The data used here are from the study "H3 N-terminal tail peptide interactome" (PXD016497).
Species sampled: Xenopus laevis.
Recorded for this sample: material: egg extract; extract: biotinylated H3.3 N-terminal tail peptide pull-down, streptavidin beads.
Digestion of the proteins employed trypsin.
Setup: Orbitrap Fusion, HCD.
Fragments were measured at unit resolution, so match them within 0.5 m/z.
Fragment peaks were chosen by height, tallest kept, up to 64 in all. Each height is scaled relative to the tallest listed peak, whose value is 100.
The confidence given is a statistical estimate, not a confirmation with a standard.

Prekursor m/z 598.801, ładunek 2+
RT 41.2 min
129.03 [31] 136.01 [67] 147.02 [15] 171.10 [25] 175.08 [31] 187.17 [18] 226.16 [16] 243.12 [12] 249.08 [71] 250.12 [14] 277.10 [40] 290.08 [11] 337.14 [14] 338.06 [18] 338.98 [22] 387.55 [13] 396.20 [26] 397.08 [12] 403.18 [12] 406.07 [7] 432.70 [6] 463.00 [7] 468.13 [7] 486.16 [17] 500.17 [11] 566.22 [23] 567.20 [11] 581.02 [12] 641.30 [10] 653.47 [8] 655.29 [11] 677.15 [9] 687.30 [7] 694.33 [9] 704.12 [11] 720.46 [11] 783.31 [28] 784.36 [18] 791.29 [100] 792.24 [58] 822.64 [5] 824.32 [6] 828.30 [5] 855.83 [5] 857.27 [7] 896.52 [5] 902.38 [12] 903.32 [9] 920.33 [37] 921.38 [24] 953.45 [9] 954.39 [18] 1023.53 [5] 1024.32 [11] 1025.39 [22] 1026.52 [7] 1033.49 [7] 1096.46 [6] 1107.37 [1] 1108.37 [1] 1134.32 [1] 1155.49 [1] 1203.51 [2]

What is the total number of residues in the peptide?
It contains 9 residues.

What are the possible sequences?
  YLEPQYIDR 0.99

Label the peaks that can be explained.
791.29	y6
249.08	a2
792.24	y6 13C
277.10	b2
920.33	y7
175.08	y1
396.20	y6^2+
921.38	y7 13C
566.22	y4
403.18	y3
902.38	y7-H2O
567.20	y4 13C
290.08	y2
694.33	y5
1033.49	y8
406.07	b3

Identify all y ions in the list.
y1, y2, y3, y4, y5, y6, y7 and y8.

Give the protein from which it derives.
MGC82249 protein (dctn3.S, Q6NTT9), residues 63 to 71 (not unique: other genes encoding it, 3).

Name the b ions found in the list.
b2 and b3.